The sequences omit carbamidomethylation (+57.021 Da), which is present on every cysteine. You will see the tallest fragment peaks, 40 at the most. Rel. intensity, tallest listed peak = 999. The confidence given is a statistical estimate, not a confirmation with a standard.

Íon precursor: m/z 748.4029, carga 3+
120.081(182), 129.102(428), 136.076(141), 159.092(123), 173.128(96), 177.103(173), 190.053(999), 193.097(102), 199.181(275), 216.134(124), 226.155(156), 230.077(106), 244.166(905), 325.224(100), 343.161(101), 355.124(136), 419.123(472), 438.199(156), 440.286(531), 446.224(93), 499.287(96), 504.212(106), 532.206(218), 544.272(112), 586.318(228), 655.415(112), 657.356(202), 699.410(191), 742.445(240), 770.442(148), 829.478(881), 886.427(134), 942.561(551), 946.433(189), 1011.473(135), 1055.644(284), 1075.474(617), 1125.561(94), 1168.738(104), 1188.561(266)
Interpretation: (+42.01)-M(+15.99)NDISQKAEILLSSSKPVPK
Match confidence: 0.99
PTMs: acetylation on the N-terminus and oxidation on M1
Formula: C97H167N25O33S
Bonds covered: 13 of 19
Taxon: Homo sapiens
Interpreted peaks:
- y1-H2O, 129.102
- b1, 190.053
- int SK, 216.134
- y2-H2O, 226.155
- int ND, 230.077
- y2, 244.166
- y3-H2O, 325.224
- int NDI, 343.161
- b3-CH4SO, 355.124
- b3, 419.123
- b7^2, 438.199
- y4, 440.286
- a4, 504.212
- b4, 532.206
- y6, 655.415
- y7, 742.445
- y8, 829.478
- y9, 942.561
- b8, 946.433
- b9-CH4SO, 1011.473
- y10, 1055.644
- b9, 1075.474
- y11, 1168.738
- b10, 1188.561

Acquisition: Organism of origin: Homo sapiens. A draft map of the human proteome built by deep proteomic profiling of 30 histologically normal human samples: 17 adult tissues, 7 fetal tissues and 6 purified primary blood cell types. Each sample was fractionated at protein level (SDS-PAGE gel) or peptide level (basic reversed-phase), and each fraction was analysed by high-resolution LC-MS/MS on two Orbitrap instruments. Recorded for this sample: clinical group: histologically normal; time: fetal; material: heart; extract: basic reversed-phase peptide fractionation; method: basic reversed-phase fractionation, LTQ Orbitrap Elite; fraction: 17. Proteins were proteolysed with trypsin. Peptides were fragmented with HCD.